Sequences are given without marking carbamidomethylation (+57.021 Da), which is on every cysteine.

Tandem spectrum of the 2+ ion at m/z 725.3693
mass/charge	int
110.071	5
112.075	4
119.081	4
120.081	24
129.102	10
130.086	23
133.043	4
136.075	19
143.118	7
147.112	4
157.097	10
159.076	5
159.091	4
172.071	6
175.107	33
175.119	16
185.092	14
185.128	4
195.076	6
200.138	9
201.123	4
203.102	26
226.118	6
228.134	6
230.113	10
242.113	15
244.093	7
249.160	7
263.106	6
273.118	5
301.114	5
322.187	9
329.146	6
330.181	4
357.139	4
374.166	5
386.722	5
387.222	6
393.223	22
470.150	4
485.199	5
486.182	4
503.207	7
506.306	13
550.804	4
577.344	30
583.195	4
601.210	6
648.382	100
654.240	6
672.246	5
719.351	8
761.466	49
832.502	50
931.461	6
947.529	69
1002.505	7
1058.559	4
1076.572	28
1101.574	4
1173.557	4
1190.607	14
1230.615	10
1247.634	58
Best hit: TTGNEDAIAALAFR
Probability: 99%
Lower-ranked matches: none close
Modified residues: none
Calculated monoisotopic mass: 1448.7260 Da
Intensity explained: 75%
Bonds covered: 12 of 13
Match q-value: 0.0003
Measured neutral mass: 1448.724 Da
Annotated peaks: Imm-F (120.081); internal TG (159.076); internal GN (172.071); a2 (175.107); y1 (175.119); b2-H2O (185.092); internal AI (185.128); b2 (203.102); b3-H2O (242.113); internal NE (244.093); internal TGN (273.118); internal GNE (301.114); y2 (322.187); b4-NH3 (357.139); b4 (374.166); y3 (393.223); b5-H2O (485.199); b5-NH3 (486.182); b5 (503.207); y4 (506.306); y5 (577.344); b6-NH3 (601.210); y6 (648.382); b7-NH3 (672.246); y7 (761.466); y8 (832.502); y9 (947.529); y10-H2O (1058.559); y10 (1076.572); y11 (1190.607); y12-NH3 (1230.615); y12 (1247.634)

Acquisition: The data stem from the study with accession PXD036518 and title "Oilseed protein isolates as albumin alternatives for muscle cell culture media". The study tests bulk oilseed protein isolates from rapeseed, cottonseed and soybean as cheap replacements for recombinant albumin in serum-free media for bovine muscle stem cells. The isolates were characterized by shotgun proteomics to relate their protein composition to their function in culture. Conditions of this sample: organism: Brassica napus; material: rapeseed protein isolate; extract: alkaline extraction, acid precipitation, soluble at pH 7.2, ultrafiltration 3 kDa. Protease: trypsin. Instrument: Orbitrap Exploris 480; fragmentation: HCD.